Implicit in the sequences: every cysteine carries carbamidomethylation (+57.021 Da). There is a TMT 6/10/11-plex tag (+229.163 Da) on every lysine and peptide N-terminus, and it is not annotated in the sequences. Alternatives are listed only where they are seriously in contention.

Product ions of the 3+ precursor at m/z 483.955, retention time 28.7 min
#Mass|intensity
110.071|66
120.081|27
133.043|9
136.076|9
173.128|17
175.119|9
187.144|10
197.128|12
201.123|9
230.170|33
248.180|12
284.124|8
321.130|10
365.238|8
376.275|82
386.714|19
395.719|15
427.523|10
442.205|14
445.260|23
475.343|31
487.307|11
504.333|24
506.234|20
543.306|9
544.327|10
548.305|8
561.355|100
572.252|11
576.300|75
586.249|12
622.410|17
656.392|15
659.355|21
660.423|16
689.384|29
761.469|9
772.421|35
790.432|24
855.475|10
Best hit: GGTMITVGQK, confident, 99%
PTMs: only the fixed ones; Formula: C57[13C]8H114N14[15N]2O18S; Monoisotopic mass: 1448.8427 Da; Intensity explained: 57%; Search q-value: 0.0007; From protein: Alkyl hydroperoxide reductase C (DQK91_16965, A0A6P1ZCI2); Position in protein: 36-45; Order not shown by the fragments: G1-T3
What each peak is: 173.128: internal TV-CO; 201.123: internal TV; 230.170: intact tag; 376.275: y1; 445.260: b3; 487.307: y2-NH3; 504.333: y2; 544.327: y3-NH3; 548.305: a4; 561.355: y3; 576.300: b4; 660.423: y4; 689.384: b5; 761.469: y5; 772.421: b6-H2O; 790.432: b6

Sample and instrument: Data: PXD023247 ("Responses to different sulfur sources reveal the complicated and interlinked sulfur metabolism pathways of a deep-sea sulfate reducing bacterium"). Organism: Oceanidesulfovibrio marinus. Sample conditions: run type: fraction series; strain: CS1; material: cells. The protease used was trypsin. These are HCD spectra acquired on Q Exactive Plus.